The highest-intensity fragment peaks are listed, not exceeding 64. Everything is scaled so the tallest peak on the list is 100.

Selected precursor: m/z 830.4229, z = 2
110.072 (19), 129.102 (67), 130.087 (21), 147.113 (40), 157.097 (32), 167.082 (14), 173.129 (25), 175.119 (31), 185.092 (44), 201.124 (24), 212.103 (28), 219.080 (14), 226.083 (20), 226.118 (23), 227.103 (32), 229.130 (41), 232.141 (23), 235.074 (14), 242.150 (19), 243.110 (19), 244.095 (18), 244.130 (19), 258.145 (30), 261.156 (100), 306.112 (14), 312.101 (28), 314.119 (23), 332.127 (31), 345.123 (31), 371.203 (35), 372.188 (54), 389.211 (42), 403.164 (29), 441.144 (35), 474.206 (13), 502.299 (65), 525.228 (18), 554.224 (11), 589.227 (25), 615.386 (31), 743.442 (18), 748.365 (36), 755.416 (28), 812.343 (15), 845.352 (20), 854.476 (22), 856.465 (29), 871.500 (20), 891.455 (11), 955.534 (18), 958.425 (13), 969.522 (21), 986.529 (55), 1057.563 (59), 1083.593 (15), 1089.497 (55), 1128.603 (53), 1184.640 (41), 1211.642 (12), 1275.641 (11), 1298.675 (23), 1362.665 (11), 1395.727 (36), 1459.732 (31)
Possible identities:
1. ISPSM(+15.99)AADQQLLQNK, 99%
Formula: C69H118N20O25S
Matched intensity: 54%
Source protein: SFRICE_022456 (SFRICE_022456, A0A2H1W5C8)
Taxon: Spodoptera frugiperda
Residues whose order the peaks leave open: I1-S2
Ion assignments:
m/z 261.156: y2
m/z 129.102: y1-H2O
m/z 502.299: y4
m/z 1057.563: y9
m/z 986.529: y8
m/z 372.188: y3-NH3
m/z 1128.603: y10
m/z 389.211: y3
m/z 147.113: y1
m/z 1395.727: y13-CH4SO
m/z 371.203: y3-H2O
m/z 1459.732: y13
m/z 615.386: y5
m/z 332.127: internal PSM(+15.99)
m/z 403.164: internal PSM(+15.99)A
m/z 173.129: a2
m/z 589.227: internal PSM(+15.99)AAD
m/z 201.124: b2
m/z 314.119: internal PSM(+15.99)-H2O
m/z 1298.675: y12-CH4SO
m/z 854.476: y7-NH3
m/z 130.087: y1-NH3
m/z 871.500: y7
m/z 244.130: y2-NH3
m/z 743.442: y6
m/z 306.112: internal SM(+15.99)A
m/z 474.206: internal PSM(+15.99)AA
m/z 1211.642: y11-CH4SO
m/z 1362.665: y12
m/z 1275.641: y11

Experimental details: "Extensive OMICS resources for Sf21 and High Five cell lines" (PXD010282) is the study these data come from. Species listed for the study: Spodoptera frugiperda and Trichoplusia ni. Sample details: strain: Sf21; material: cells; extract: tryptic peptides, high pH reversed-phase prefractionated; method: MaxQuant Andromeda peak list, HCD FTMS. The enzyme used for digestion was trypsin. Where isotope peaks gave a fragment's charge, it was converted to its singly charged m/z.